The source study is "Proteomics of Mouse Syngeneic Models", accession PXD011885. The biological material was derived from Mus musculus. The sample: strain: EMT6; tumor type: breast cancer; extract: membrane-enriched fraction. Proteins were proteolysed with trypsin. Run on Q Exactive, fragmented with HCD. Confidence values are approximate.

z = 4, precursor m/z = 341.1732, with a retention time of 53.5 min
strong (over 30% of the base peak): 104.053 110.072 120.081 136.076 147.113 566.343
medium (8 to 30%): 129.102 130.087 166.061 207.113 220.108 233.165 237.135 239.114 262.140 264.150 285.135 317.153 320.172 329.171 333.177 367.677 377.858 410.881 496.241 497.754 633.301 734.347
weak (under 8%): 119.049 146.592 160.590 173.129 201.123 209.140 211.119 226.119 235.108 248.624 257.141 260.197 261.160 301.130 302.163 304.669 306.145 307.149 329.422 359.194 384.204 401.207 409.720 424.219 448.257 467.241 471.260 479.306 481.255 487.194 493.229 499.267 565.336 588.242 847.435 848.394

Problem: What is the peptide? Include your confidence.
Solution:
- MVHFLTHYADK, 0.99

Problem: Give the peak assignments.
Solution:
104.053  Imm-M
110.072  Imm-H
120.081  Imm-F
129.102  y1-H2O
130.087  y1-NH3
136.076  Imm-Y
147.113  y1
207.113  int YA-CO
209.140  int VH-CO
211.119  int TH-CO
233.165  int FL-CO
235.108  int YA
237.135  int VH
239.114  int TH
248.624  y4^2+
257.141  int HF-CO
261.160  int FL
262.140  y2
285.135  int HF
301.130  int HY
317.153  y5^2+
333.177  y3
367.677  y6^2+
377.858  y9^3+
384.204  int VHF
410.881  y10^3+
424.219  y7^2+
487.194  int HYAD
496.241  y4
497.754  y8^2+
499.267  int HFLT
633.301  y5
734.347  y6
847.435  y7